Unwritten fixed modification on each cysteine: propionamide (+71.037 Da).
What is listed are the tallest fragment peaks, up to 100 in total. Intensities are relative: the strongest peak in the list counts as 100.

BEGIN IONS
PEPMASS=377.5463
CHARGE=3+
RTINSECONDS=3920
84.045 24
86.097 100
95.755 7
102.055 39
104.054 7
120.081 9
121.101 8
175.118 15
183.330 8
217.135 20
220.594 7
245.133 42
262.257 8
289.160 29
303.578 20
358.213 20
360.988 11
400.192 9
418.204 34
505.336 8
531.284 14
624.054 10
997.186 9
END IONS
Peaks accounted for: 175.118 y_1; 289.160 y_2; 418.204 y_3; 531.284 y_4; 245.133 b_2; 358.213 b_3; 400.192 y_3-H2O; 217.135 a_2; 84.045 imm. E-H2O; 86.097 imm. L/I; 102.055 imm. E; 104.054 imm. M
Putative IDs:
1) LMLLELENR: 99%
Molecular formula: C49H87N13O15S
Calculated monoisotopic mass: 1129.6165 Da
Cleavages seen: 6 of 8
From protein: Adenylate kinase 4, mitochondrial (AK4, Q0VCP1)
Position in protein: 72-80

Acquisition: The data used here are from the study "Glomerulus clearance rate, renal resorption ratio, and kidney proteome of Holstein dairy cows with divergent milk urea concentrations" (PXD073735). The biological source of the sample is Bos taurus. Sample conditions: strain: German Holstein; material: kidney cortex and medulla; medium: total mixed ration, 15% crude protein. The proteins underwent trypsin digestion. Instrument = Q Exactive HF.